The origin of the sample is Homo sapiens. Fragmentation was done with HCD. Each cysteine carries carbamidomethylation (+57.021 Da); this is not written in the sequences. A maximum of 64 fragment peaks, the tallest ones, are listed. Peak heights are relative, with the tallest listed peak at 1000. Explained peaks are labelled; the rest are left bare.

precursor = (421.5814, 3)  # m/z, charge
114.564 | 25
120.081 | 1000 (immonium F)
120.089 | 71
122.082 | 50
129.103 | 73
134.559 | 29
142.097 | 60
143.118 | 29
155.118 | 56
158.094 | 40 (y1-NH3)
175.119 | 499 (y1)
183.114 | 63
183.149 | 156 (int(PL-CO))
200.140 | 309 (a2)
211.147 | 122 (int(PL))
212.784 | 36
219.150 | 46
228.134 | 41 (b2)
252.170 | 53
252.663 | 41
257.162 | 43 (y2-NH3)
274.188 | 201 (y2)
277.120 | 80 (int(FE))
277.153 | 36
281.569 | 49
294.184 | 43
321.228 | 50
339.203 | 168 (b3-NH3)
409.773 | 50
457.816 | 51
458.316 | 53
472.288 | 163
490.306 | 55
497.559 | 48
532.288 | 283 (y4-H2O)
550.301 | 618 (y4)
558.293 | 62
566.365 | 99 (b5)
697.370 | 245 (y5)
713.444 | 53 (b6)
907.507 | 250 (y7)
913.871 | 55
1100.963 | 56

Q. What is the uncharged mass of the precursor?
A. 1261.722 Da, where the mass equals 3 times (m/z − 1.00728).

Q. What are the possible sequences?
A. NLKPLFEFVR [0.99]